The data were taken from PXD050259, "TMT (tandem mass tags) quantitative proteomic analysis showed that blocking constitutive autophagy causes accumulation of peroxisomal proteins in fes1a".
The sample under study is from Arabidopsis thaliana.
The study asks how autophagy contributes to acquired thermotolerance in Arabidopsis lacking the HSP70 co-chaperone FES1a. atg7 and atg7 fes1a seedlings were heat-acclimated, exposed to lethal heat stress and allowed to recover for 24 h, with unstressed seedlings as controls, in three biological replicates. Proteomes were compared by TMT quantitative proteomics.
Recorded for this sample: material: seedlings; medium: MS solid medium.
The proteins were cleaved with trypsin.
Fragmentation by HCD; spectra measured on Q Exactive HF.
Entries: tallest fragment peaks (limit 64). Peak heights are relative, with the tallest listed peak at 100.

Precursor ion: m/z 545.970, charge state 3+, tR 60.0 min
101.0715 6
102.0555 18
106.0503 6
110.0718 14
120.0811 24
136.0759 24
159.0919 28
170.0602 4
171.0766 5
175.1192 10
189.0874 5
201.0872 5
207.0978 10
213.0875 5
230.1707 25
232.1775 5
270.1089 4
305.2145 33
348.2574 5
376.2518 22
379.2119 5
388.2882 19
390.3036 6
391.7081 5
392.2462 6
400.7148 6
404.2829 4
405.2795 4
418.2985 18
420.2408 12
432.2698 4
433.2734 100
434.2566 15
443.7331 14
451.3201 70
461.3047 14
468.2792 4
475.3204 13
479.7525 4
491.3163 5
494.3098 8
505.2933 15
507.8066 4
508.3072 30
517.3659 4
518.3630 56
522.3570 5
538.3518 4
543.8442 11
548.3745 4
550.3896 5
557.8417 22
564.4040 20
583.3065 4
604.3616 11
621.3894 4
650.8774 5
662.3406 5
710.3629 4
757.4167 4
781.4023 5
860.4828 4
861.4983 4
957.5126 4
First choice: [TMTpro]-DYK[TMTpro]VWETS - 0.99
Modified residues: a TMTpro tag on the N-terminus and a TMTpro tag on K3
Calculated mass: 1634.8801 Da
Backbone bonds with an ion: 7 of 7
Precursor neutral mass: 1634.888 Da
Residues whose order the peaks leave open: none
Annotation: y(1) (106.0503), y(2) (207.0978), b(1) (420.2408), b(2) (583.3065), b(3)^2 (508.3072), b(4)^2 (557.8417), b(5)^2 (650.8774), y(2)-H2O (189.0874), b(7)-NH3^2 (757.4167), a(1) (392.2462), immonium E (102.0555), immonium Y (136.0759), immonium W (159.0919), intact tag (305.2145)